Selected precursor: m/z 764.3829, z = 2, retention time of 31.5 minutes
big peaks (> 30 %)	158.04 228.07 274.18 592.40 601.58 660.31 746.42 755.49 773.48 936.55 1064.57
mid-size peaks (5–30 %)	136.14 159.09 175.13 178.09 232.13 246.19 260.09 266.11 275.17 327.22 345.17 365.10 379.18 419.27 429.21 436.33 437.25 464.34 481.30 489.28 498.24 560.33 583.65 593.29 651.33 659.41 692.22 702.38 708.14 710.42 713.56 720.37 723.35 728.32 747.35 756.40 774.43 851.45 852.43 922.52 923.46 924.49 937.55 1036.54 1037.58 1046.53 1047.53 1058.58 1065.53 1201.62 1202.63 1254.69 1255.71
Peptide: INVHQYPSEADVR (confidence 0.99)
PTMs: none
Theoretical neutral mass: 1526.7478 Da
Bond coverage: 9 of 12
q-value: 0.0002
Protein match: Aquaglyceroporin-1 (AQP1, Q6ZXT4)
Residues: 6-18
Observed mass: 1526.751 Da
Order not fixed by the main ion series: S8-D11
Ion assignments:
y1: 175.13
y2: 274.18
y7: 773.48
y8: 936.55
y9: 1064.57
y10: 1201.62
y10++: 601.58
y12++: 708.14
b2: 228.07
b3: 327.22
b4: 464.34
b5: 592.40
b7: 852.43
b11: 1254.69
y6-NH3: 659.41
y9-H2O: 1046.53
y9-NH3: 1047.53
b8-NH3: 922.52
a4: 436.33
immonium Y: 136.14
b5 M+1: 593.29
y7 M+1: 774.43
y8 M+1: 937.55
y9 M+1: 1065.53
y10 M+1: 1202.63
b11 M+1: 1255.71

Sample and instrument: The sample analysed here came from Trypanosoma brucei. Conditions of this sample: strain: procyclic form 29-13; material: mitochondrial extract; extract: streptavidin pulldown of biotinylated proteins; genotype: RESC6-TurboID, RESC14 RNAi. Peptides were produced with trypsin as the protease. Fragment spectra were generated by HCD and measured on Orbitrap Fusion Lumos. Fragment m/z values are accurate only to about 0.5.